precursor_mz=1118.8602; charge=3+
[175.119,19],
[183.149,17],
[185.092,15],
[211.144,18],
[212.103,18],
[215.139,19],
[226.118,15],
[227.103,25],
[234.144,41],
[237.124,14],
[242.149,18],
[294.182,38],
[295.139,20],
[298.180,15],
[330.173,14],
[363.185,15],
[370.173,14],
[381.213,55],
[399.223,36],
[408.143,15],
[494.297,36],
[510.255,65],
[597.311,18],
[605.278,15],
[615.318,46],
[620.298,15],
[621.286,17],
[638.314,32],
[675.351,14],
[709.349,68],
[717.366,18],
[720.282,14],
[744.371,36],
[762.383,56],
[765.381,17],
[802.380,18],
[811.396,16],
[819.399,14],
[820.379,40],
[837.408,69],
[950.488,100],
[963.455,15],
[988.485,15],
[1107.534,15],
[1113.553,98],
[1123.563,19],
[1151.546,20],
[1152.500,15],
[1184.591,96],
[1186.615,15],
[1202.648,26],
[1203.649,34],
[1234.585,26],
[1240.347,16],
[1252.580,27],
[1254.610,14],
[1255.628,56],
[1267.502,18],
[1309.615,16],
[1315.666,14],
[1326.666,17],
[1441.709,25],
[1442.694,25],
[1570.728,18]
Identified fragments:
| m/z | ion |
|---|---|
| 183.149 | internal PL-CO |
| 185.092 | b2 |
| 211.144 | internal PL |
| 212.103 | internal PN |
| 215.139 | internal LT |
| 227.103 | internal PE |
| 234.144 | y2 |
| 242.149 | internal IQ |
| 363.185 | y3 |
| 370.173 | internal TGPN |
| 381.213 | b4-H2O |
| 399.223 | b4 |
| 494.297 | b5-H2O |
| 510.255 | y4 |
| 597.311 | b6-H2O |
| 615.318 | b6 |
| 620.298 | y5-H2O |
| 621.286 | y5-NH3 |
| 638.314 | y5 |
| 675.351 | internal PLTICF |
| 709.349 | y6 |
| 720.282 | internal PNTYED |
| 744.371 | b7-H2O |
| 762.383 | b7 |
| 819.399 | y7-H2O |
| 820.379 | y7-NH3 |
| 837.408 | y7 |
| 950.488 | y8 |
| 988.485 | b9 |
| 1113.553 | y9 |
| 1151.546 | b10 |
| 1184.591 | y10 |
| 1234.585 | b11-H2O |
| 1252.580 | b11 |
| 1255.628 | y11 |
| 1309.615 | b12 |
| 1326.666 | y12 |
| 1570.728 | y14 |
Peptide: SPLTICFPEYTGPNTYEDAAAYIQAQFESK
Confidence: high, 99%
Molecular formula: C152H220N34O50S
Cleavages seen: 20 of 29
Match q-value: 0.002
Stretches of unproven order: S1-P2, L3-T4, I5-C6, P8-E9, P13-Y16, E17-D18, S29-K30

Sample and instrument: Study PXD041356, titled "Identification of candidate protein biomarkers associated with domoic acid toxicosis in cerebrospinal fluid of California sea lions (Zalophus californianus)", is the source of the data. The sample was taken from Zalophus californianus. The enzyme used for digestion was trypsin. What were the spectra measured on? Orbitrap Fusion Lumos.